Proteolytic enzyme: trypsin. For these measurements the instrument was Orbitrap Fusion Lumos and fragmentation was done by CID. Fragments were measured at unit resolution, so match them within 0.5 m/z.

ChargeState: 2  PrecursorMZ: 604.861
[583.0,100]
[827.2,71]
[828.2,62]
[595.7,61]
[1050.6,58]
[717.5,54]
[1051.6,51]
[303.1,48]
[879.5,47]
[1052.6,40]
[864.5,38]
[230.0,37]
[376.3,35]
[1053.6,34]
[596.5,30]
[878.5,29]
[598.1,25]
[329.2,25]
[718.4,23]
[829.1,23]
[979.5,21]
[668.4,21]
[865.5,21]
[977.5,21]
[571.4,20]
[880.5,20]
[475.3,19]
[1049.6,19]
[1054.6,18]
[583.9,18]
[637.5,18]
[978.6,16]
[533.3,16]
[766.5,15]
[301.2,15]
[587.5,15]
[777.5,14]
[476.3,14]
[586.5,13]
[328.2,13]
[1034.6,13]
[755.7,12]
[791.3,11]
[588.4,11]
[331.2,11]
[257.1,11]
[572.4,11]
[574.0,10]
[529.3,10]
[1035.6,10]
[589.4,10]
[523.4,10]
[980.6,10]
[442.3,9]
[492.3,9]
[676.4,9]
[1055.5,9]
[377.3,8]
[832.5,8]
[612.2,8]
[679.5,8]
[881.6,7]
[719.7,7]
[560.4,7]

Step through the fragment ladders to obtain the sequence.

Charge 2+ and m/z 604.861 put the neutral mass of the precursor at 1207.707 Da.

Stepping through the y ions from the C-terminus, beginning from water plus a proton (19.018):
y? 492.3: +473.3 = a gap, not read here
y? 676.4: +184.1 = perhaps A + L/I, or P + S (order unknown)
y? 777.5: +101.1 = T
y? 878.5: +101.0 = T
Difference between MH+ and the last y ion: 330.2 = T with the terminal +229.16

The b series is read from the N-terminus and starts from a proton (1.007):
b1 331.2: +330.2 = T with the terminal +229.16
b3 533.3: +202.1 = perhaps A + M, or D + S, or T + T (order unknown)
b5 717.5: +184.2 = perhaps A + L/I, or P + S (order unknown)
b6 864.5: +147.0 = F
b7 977.5: +113.0 = L/I
b8 1034.6: +57.1 = G
The last b ion falls 156.1 short of MH+ minus water, which corresponds to R

Together the steps give [TMT6plex]-TTT{184.2}FLGR, with each open stretch written as its mass. Leu and Ile weigh the same, so both are written L.

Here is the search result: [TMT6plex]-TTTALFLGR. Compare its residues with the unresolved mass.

- AL: calculated 184.121, observed 184.2
The peptide's calculated mass is 1207.713 Da.

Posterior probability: 0.99
Peak assignments:
m/z 303.1: a1 or y5++
m/z 328.2: y3-NH3
m/z 331.2: b1
m/z 492.3: y4
m/z 533.3: b3
m/z 586.5: b4-H2O
m/z 595.7: p-H2O++
m/z 676.4: y6
m/z 717.5: b5
m/z 718.4: b5 M+1
m/z 777.5: y7
m/z 864.5: b6
m/z 865.5: b6 M+1
m/z 878.5: y8
m/z 977.5: b7
m/z 978.6: b7 M+1
m/z 1034.6: b8
m/z 1035.6: b8 M+1